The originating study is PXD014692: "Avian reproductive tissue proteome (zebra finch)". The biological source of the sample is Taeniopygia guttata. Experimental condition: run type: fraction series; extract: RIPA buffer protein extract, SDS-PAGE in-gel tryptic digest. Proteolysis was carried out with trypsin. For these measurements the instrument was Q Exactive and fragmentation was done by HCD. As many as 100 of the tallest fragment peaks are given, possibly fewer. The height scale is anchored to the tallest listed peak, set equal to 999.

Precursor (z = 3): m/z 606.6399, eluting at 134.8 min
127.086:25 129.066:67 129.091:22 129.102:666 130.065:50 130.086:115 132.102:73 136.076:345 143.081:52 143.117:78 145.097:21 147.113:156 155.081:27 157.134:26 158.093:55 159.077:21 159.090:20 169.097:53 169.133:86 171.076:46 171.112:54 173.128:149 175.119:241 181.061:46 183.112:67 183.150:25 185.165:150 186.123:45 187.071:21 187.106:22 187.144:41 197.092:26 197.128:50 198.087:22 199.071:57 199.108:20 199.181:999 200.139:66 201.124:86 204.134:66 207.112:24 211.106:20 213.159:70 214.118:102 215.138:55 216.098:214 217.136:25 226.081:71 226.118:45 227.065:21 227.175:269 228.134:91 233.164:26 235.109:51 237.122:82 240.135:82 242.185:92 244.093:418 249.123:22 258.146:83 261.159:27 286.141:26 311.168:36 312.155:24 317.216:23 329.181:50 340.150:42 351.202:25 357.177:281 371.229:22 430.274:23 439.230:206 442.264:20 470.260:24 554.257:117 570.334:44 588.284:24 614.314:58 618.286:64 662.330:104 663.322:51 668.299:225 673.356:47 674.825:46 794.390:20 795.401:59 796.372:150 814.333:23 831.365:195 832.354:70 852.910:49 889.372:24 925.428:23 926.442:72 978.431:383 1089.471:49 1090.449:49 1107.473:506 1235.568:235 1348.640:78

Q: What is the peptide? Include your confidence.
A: IINELKEFYNDTYR
Probability correct: 99%

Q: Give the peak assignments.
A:
175.12	y1
439.23	y3
554.26	y4
668.30	y5
831.37	y6
978.43	y7
1107.47	y8
1235.57	y9
618.29	y9++
1348.64	y10
674.83	y10++
796.37	y12++
852.91	y13++
227.18	b2
470.26	b4
158.09	y1-NH3
814.33	y6-NH3
1089.47	y8-H2O
1090.45	y8-NH3
199.18	a2
442.26	a4
200.14	int. IN-CO
216.10	int. NE-CO
226.08	int. NE-H2O
228.13	int. IN
240.14	int. KE-H2O
242.19	int. LK
244.09	int. NE
258.15	int. KE
357.18	int. INE
371.23	int. ELK
136.08	immonium Y

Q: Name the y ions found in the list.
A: y1, y3, y4, y5, y6, y7, y8, y9, y10, y12 and y13.